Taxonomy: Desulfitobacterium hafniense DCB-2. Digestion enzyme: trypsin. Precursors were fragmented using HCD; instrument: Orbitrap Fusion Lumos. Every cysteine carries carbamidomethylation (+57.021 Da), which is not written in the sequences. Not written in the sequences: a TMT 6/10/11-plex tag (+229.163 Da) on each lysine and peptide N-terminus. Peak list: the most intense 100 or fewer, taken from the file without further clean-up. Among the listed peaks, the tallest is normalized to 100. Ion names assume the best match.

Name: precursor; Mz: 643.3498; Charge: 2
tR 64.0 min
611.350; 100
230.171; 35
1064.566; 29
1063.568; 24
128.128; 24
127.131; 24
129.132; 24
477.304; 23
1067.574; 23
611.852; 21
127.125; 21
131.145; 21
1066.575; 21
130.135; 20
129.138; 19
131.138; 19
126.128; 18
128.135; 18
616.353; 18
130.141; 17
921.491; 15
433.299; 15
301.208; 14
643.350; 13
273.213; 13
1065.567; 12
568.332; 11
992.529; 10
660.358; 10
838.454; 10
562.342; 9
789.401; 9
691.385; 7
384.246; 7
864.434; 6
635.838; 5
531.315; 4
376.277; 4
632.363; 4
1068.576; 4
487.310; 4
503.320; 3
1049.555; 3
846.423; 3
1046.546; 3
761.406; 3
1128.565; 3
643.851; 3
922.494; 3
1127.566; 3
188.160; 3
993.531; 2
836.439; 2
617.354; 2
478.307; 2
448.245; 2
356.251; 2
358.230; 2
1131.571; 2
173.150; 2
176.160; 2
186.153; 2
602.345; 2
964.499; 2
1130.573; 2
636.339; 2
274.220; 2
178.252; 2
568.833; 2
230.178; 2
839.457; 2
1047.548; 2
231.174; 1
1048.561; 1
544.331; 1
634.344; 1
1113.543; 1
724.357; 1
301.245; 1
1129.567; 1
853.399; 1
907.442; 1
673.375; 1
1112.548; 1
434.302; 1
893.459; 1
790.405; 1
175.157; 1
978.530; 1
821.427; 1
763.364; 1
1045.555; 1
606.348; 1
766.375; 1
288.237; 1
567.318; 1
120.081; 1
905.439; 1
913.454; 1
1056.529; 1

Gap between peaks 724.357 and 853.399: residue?
A gap of 129.042 fits glutamate (E), residue mass 129.043.

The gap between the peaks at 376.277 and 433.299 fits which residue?
A residue mass of 57.021, that of glycine (G), matches the observed gap of 57.022.

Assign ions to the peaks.
y1 +K 376.277, y2 +G 433.299, y3 +E 562.342, y4 +E 691.385, y5 +F 838.454, b1 +A 301.208, b2 +M[Oxidation] 448.245, b4 +FE 724.357, b5 +E 853.399, y3-H2O 544.331, y4-H2O 673.375, y5-NH3 821.427, y6-CH4SO 921.491, b2-CH4SO 384.246, b3-CH4SO 531.315, b4-CH4SO 660.358, b5-CH4SO 789.401, b6-CH4SO 846.423, a1 273.213, a3 567.318, precursor-CH4SO 2+ 611.350, precursor-H2O 2+ 634.344, precursor 2+ 643.350, F immonium 120.081, intact tag 230.171, reporter 126.128, reporter 127.125, reporter 127.131, reporter 128.128, reporter 128.135, reporter 129.132, reporter 129.138, reporter 130.135, reporter 130.141, reporter 131.138, reporter 131.145, intact tag iso1 231.174, y2 iso1 434.302, precursor-CH4SO 2+ iso1 611.852, precursor 2+ iso1 643.851, b5-CH4SO iso1 790.405, y5 iso1 839.457, y6-CH4SO iso1 922.494

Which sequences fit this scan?
  AM[Oxidation]FEEGK, very strong

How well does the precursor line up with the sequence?
The mass error is +4.7 ppm, as the calculated m/z is 643.3468.

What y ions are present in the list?
y1, y2, y3, y4 and y5.